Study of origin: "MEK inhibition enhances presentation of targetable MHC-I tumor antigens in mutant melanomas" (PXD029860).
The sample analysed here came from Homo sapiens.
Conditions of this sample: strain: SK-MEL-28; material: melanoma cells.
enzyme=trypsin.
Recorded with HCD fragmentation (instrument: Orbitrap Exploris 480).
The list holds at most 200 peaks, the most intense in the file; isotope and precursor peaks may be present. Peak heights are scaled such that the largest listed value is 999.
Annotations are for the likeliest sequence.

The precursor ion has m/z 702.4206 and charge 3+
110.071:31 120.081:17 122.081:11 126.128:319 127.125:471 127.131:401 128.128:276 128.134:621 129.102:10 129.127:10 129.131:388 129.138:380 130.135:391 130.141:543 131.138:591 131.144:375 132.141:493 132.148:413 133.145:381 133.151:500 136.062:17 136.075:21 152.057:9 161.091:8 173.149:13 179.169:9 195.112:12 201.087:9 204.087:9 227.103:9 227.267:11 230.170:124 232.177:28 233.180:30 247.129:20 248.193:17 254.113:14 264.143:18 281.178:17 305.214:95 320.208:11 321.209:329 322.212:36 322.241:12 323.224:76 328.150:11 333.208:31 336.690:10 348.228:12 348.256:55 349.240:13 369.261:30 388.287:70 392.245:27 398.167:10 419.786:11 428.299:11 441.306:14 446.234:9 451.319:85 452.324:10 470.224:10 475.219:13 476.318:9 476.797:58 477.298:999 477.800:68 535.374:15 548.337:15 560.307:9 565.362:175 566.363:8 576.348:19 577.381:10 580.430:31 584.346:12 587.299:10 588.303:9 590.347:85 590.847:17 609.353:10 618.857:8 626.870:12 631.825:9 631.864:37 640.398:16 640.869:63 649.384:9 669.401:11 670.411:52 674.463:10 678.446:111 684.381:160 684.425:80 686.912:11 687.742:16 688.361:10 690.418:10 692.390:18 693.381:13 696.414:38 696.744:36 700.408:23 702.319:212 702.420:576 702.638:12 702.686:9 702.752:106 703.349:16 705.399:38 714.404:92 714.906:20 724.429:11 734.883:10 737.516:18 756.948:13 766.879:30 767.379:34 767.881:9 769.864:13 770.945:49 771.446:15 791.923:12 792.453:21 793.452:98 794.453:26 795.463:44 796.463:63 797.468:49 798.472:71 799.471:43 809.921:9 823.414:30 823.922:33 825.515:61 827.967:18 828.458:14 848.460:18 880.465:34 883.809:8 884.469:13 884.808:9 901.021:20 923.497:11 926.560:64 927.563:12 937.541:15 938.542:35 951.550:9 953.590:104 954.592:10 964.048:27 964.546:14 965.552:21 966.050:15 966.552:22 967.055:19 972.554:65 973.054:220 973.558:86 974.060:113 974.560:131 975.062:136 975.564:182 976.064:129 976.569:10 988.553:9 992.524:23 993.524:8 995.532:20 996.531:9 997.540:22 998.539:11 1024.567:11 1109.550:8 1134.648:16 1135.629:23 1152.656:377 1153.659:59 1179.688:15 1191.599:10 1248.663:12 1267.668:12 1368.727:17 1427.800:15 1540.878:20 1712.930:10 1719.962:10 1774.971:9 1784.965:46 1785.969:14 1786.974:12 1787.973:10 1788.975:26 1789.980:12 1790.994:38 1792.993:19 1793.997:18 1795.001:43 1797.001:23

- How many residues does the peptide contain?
  Residue count: 10.

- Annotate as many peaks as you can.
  [(451.319, "y1 +K(tmtpro)"), (565.362, "y2 +N"), (678.446, "y3 +L"), (825.515, "y4 +F"), (926.560, "y5 +T"), (1152.656, "y7 +PE"), (1368.727, "y9 +TD"), (737.516, "b1 +(tmtpro)-K(tmtpro)"), (369.261, "b1²⁺"), (419.786, "b2²⁺ +T"), (953.590, "b3 +D"), (477.298, "b3²⁺"), (1179.688, "b5 +PE"), (590.347, "b5²⁺"), (640.869, "b6²⁺ +T"), (1427.800, "b7 +F"), (714.404, "b7²⁺"), (1540.878, "b8 +L"), (770.945, "b8²⁺"), (827.967, "b9²⁺ +N"), (548.337, "y2-NH3"), (1134.648, "y7-H2O"), (1135.629, "y7-NH3"), (631.864, "b6-H2O²⁺"), (705.399, "b7-H2O²⁺"), (696.414, "precursor-H2O³⁺"), (702.420, "precursor³⁺"), (227.103, "int PE"), (328.150, "int PET"), (475.219, "int PETF"), (588.303, "int PETFL"), (120.081, "imm(F)"), (305.214, "cleaved tag"), (126.128, "reporter"), (127.125, "reporter"), (127.131, "reporter"), (128.128, "reporter"), (128.134, "reporter"), (129.127, "reporter"), (129.131, "reporter"), (129.138, "reporter"), (130.135, "reporter"), (130.141, "reporter"), (131.138, "reporter"), (131.144, "reporter"), (132.141, "reporter"), (132.148, "reporter"), (133.145, "reporter"), (133.151, "reporter"), (452.324, "y1 M+1"), (477.800, "b3²⁺ M+1"), (566.363, "y2 M+1"), (590.847, "b5²⁺ M+1"), (696.744, "precursor-H2O³⁺ M+1"), (702.752, "precursor³⁺ M+1"), (714.906, "b7²⁺ M+1"), (771.446, "b8²⁺ M+1"), (927.563, "y5 M+1"), (954.592, "b3 M+1"), (1153.659, "y7 M+1")]

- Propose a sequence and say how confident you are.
  (tmtpro)-K(tmtpro)TDPETFLNK(tmtpro)
Reliability: almost certain, 99%
Competing matches: nothing close

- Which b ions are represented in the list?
  b1, b2, b3, b5, b6, b7, b8 and b9.

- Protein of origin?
  EF-hand calcium-binding domain-containing protein 7 (EFCAB7, A8K855), residues 218 to 227.

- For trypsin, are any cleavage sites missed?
  1, after K1.

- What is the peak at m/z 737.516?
  You are looking at b1 at m/z 737.516, which corresponds to the first residue (K), charge 1+.